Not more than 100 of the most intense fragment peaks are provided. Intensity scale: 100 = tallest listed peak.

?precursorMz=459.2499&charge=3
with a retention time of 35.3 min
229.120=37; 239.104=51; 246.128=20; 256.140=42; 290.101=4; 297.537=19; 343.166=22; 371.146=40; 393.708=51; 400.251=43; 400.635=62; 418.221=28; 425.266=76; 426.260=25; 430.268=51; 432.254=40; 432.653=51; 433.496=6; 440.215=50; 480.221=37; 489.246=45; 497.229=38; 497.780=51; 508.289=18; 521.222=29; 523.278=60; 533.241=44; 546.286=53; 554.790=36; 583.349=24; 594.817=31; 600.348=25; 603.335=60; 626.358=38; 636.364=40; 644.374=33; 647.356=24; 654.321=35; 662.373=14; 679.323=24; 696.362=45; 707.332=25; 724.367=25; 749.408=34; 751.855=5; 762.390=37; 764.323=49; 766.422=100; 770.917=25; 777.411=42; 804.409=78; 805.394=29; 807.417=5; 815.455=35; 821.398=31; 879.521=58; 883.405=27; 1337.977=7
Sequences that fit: {"GPLNDLNLNHLR": "secure"}
Modified residues: none
Mass error: -6.5 ppm
Protein match: Translocation and assembly module TamB C-terminal domain-containing protein (Fjoh_4592, A5FB26)
Taxon: Flavobacterium johnsoniae
Precursor neutral mass: 1374.728 Da
Order not fixed by the main ion series: G1-L3, L8-N9, H10-R12
Labelled peaks:
766.42	y6
425.27	y3
879.52	y7
546.29	y9-17^2
497.78	y8^2
440.22	internal PLND
497.23	b5
480.22	b5-17
554.79	y9^2
749.41	y6-17
724.37	b7
707.33	b7-17
343.17	internal LND

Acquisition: The sample was taken from Flavobacterium johnsoniae. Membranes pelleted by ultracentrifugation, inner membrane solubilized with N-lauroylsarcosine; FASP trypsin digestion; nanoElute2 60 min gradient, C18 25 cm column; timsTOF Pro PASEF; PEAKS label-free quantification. Digestion was done with trypsin. Spectra were acquired on timsTOF Pro.